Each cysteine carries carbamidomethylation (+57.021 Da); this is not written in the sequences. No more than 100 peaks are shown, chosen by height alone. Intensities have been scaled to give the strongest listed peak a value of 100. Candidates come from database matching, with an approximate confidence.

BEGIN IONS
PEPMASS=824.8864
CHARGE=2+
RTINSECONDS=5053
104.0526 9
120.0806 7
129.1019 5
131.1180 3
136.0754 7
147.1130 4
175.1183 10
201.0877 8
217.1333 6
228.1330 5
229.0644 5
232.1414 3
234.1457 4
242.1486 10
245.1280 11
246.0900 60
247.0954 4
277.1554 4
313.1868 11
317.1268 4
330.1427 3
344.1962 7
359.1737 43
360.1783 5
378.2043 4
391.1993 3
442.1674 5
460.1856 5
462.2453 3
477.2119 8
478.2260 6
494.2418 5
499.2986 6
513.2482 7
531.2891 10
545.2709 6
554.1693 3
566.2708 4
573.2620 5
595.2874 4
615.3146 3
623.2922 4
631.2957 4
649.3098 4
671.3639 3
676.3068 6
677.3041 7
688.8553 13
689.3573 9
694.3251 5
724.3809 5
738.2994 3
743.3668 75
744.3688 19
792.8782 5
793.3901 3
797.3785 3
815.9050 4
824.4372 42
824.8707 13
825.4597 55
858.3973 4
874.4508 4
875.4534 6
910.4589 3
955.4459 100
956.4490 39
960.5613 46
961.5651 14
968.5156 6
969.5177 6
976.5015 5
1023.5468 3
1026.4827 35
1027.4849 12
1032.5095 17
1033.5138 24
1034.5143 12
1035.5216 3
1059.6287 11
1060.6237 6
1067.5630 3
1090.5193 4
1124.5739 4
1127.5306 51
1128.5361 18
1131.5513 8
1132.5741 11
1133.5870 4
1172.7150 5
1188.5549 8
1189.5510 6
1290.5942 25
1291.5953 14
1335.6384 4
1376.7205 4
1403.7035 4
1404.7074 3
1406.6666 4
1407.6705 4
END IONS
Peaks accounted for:
  955.4459 y8
  743.3668 y6
  246.0900 b2
  1127.5306 y10
  359.1737 b3
  956.4490 y8 isotope
  1026.4827 y9
  1290.5942 y11
  744.3688 y6 isotope
  1128.5361 y10 isotope
  1291.5953 y11 isotope
  1027.4849 y9 isotope
  531.2891 y4
  175.1183 y1
  104.0526 M immonium
  136.0754 Y immonium
  676.3068 b6-H2O
  478.2260 y8++
  228.1330 internal NL
  360.1783 b3 isotope
  694.3251 b6
  229.0644 b2-NH3
  277.1554 internal LY
  378.2043 internal LYT
  247.0954 b2 isotope
  858.3973 y7
  391.1993 internal NLY
Sequence: MNLYTAPDPDNIER - 99%
PTMs: none; Chemical formula: C70H109N19O25S; Error: +1.2 ppm; Bond coverage: 9 of 13; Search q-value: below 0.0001; Observed mass: 1647.758 Da
Probably mixed in: QGGSFIVPPNLVHGVK (2+, m/z 824.96): y1 147.1130, b4 330.1427, b5 477.2119, b7 689.3573, y9 960.5613, y10 1059.6287, y11 1172.7150

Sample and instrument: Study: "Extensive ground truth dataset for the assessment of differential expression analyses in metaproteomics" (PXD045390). The proteins were cleaved with trypsin. How were the spectra acquired? On Orbitrap Exploris 480, using HCD.